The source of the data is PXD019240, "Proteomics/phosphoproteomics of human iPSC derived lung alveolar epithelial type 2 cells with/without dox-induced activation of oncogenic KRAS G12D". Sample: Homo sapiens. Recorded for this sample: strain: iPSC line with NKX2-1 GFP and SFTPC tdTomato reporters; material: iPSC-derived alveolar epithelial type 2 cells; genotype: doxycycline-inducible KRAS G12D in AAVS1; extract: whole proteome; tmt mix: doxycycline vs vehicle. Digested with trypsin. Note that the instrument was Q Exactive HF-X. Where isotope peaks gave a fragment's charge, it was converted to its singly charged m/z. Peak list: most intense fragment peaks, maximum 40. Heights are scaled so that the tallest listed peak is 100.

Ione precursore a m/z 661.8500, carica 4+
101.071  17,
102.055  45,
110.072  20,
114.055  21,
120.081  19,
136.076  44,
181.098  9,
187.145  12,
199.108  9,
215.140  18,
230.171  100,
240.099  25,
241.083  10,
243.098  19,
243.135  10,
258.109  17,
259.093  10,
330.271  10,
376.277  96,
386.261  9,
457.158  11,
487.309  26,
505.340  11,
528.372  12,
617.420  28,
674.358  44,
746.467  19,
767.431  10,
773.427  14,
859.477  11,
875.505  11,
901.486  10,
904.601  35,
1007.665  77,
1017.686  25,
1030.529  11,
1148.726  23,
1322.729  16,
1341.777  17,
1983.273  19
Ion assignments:
376.28	y1
617.42	y3
746.47	y4
875.51	y5
114.06	b1
243.10	b2
487.31	y2-NH3
528.37	int(AVK(+229.16))
101.07	imm. Q
102.06	imm. E
136.08	imm. Y
230.17	whole tag
Peptide matches:
#1 (+42.01)-AEQSDEAVK(+229.16)YYTLEEIQK(+229.16) (90%)
Theoretical neutral mass: 2643.3685 Da
Error: +0.9 ppm
Share of listed intensity explained: 46%
Bond coverage: 6 of 17
Protein: Cytochrome b5 (CYB5A, P00167)
Position in protein: 2-19
Observed mass: 2643.371 Da
Order not shown by the fragments: Q3-L13, I16-Q17